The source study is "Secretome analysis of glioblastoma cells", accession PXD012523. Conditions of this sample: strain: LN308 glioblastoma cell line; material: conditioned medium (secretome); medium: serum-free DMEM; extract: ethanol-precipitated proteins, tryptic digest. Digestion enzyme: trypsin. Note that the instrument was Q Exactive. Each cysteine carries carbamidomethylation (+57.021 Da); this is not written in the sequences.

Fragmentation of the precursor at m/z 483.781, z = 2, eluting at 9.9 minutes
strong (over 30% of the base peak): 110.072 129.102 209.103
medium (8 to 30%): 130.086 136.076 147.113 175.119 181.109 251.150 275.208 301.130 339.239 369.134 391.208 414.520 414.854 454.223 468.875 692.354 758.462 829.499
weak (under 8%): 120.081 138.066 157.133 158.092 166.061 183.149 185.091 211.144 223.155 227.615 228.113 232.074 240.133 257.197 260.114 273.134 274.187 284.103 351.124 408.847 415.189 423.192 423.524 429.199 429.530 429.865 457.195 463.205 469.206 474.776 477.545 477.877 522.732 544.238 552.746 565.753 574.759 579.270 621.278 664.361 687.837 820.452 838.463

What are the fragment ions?
147.113 (y1); 275.208 (y2); 758.462 (y6); 829.499 (y7); 209.103 (b2); 369.134 (b3); 579.270 (b5); 692.354 (b6); 820.452 (b7); 129.102 (y1-H2O); 130.086 (y1-NH3); 257.197 (y2-H2O); 351.124 (b3-H2O); 181.109 (a2); 664.361 (a6); 474.776 (prec-H2O++); 183.149 (internal IP-CO); 211.144 (internal IP); 232.074 (internal AC); 339.239 (internal PIK); 110.072 (Imm-H)

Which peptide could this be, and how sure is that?
1. HACIPIKK (high, 99%)

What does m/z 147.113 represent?
Assignment for m/z 147.113: y1, i.e. the last residue (K), charge 1+.